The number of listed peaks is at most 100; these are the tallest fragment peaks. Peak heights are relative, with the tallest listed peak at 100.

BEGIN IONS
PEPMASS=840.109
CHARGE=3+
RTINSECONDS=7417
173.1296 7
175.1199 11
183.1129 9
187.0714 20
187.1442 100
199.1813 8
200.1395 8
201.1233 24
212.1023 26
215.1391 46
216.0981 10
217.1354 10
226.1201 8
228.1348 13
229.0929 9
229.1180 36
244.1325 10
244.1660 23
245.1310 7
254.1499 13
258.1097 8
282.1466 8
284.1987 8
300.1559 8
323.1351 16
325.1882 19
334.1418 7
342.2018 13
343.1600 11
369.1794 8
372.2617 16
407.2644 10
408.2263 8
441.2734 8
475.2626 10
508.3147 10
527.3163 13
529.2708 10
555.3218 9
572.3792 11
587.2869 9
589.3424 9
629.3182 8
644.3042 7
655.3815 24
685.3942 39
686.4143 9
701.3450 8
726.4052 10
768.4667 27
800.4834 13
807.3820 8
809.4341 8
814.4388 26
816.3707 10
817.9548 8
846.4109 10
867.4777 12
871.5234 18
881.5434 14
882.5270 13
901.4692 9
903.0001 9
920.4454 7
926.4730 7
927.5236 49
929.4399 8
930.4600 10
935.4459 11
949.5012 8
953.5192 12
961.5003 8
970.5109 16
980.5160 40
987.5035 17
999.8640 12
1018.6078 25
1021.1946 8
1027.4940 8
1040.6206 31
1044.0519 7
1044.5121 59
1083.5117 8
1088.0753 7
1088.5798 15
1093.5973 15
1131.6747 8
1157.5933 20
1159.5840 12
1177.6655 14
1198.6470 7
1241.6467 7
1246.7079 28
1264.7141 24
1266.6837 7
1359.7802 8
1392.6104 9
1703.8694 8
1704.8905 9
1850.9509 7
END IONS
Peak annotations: 187.1442 = a(2), 215.1391 = b(2), 244.1660 = y(2), 325.1882 = int. PNL, 334.1418 = int. FAD, 342.2018 = int. IDI, 343.1600 = int. DNI, 372.2617 = y(3), 572.3792 = y(5), 587.2869 = int. PNLFD, 800.4834 = y(7), 871.5234 = y(8), 930.4600 = b(8), 1018.6078 = y(9), 1088.0753 = y(19)(2+), 1088.5798 = y(19)(2+) isotope, 1131.6747 = y(10), 1246.7079 = y(11), 1359.7802 = y(12), 1703.8694 = y(15), 1850.9509 = y(16)
Proposed peptide: TLEPNLFDDNIDIFADLTVKPK, very strong, 99%
Molecular formula: C115H180N26O37 | Bonds covered: 14 of 21 | Observed mass: 2517.305 Da | Residues whose order the peaks leave open: T1-L2, P4-L6, D9-N10, D16-L17, T18-V19, P21-K22
Apparently also in the isolation window: EGISQEALHTQM[Oxidation]LTAVQEISHLIEPLASAAR [z=4] - 175.1199 = y(1), 187.0714 = b(2), 300.1559 = b(3), 475.2626 = y(5), 814.4388 = y(8), 927.5236 = y(9), 1177.6655 = y(11)

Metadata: The biological material was derived from Mus musculus. Digestion protease: trypsin. The spectra come from Orbitrap Exploris 480, and fragmentation was by HCD.